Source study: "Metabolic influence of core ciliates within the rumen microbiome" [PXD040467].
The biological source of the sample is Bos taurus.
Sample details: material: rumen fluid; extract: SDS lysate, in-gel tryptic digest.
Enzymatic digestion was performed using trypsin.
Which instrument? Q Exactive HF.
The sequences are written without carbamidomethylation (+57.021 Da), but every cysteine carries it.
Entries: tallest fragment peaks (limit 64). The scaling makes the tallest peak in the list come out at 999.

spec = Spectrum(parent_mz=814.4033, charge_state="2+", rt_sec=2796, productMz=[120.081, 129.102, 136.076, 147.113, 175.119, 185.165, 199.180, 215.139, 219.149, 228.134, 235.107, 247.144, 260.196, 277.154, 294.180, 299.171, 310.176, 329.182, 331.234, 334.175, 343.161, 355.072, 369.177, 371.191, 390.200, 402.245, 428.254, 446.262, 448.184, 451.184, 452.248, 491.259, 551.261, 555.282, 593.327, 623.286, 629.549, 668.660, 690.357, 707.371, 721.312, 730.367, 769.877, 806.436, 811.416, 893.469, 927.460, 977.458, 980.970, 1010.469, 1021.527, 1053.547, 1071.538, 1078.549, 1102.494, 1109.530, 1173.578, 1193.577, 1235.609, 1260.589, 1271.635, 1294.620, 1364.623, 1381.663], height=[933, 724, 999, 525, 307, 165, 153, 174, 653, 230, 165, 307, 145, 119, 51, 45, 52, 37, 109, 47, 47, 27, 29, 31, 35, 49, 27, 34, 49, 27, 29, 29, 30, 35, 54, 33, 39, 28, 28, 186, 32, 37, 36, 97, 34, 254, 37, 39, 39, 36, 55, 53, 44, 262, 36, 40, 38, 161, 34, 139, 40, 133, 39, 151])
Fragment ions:
y1: 147.113
y2: 260.196
y3: 331.234
y4: 446.262
y5: 593.327
y6: 707.371
y7: 806.436
y8: 893.469
y9: 1021.527
y10: 1078.549
y11: 1193.577
y12: 1294.620
y13: 1381.663
b2: 247.144
b3: 334.175
y1-18: 129.102
y4-18: 428.254
y13-17: 1364.623
a2: 219.149
int. FS: 235.107
int. NFDA: 448.184
int. FSTN(deam): 451.184
imm. F: 120.081
Hits:
* VFSTN(deam)GQSVNFDAIK (0.99)
Molecular formula: C72H110N18O25
Calculated mass: 1626.7890 Da
Precursor mass error: +1.9 ppm
Share of listed intensity explained: 59%
Cleavages seen: 13 of 14
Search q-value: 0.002
Protein match: Pulmonary surfactant-associated protein A (SFTPA1, Q6RXL1)
Location: 138-152
Species: Bos taurus